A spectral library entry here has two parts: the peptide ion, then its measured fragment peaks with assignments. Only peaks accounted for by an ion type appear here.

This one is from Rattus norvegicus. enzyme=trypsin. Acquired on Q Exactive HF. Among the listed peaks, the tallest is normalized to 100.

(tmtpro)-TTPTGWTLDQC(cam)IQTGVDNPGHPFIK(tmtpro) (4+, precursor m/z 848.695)
110.071, 11 H immonium
120.081, 2 F immonium
159.092, 21 W immonium
187.144, 5 internal-TL-CO
212.103, 2 internal-NP
215.139, 4 internal-TL
230.113, 2 internal-QT
242.150, 2 internal-IQ
244.093, 4 internal-DQ
244.108, 2 internal-GW
246.127, 5 internal-C(cam)I-CO
274.121, 2 internal-C(cam)I
289.096, 2 internal-QC(cam)
292.141, 5 internal-PGH
305.214, 3 whole tag
330.166, 4 internal-TLD
357.177, 2 internal-LDQ
402.181, 3 internal-QC(cam)I
404.123, 4 internal-DQC(cam)
406.262, 6 b1
426.198, 3 internal-VDNP
451.320, 21 y1
489.299, 3 b2-H2O
507.310, 21 b2
517.207, 2 internal-LDQC(cam)
564.404, 9 y2
687.399, 3 b4-H2O
705.411, 17 b4
711.473, 7 y3
744.421, 4 b5-H2O
762.432, 38 b5
808.525, 100 y4
920.512, 20 a6
930.500, 2 b6-H2O
945.586, 7 y5
948.511, 30 b6
1002.607, 5 y6
1031.548, 18 b7-H2O
1049.558, 31 b7
1099.659, 33 y7
1144.634, 9 b8-H2O
1162.645, 9 b8
1213.703, 13 y8
1259.662, 4 b9-H2O
1277.671, 11 b9
1328.729, 10 y9
1387.719, 2 b10-H2O
1405.728, 4 b10
1427.798, 4 y10
1484.820, 28 y11
1547.755, 2 b11-H2O
1565.759, 12 b11
1567.852, 3 y12-H2O
1585.867, 28 y12
1695.909, 12 y13-H2O
1713.924, 15 y13
1809.990, 3 y14-NH3
1827.009, 14 y14
1970.019, 5 y15-NH3
1987.040, 9 y15
2115.094, 3 y16
2213.108, 3 y17-NH3
2230.128, 5 y17
2343.215, 2 y18
Conf.: 99%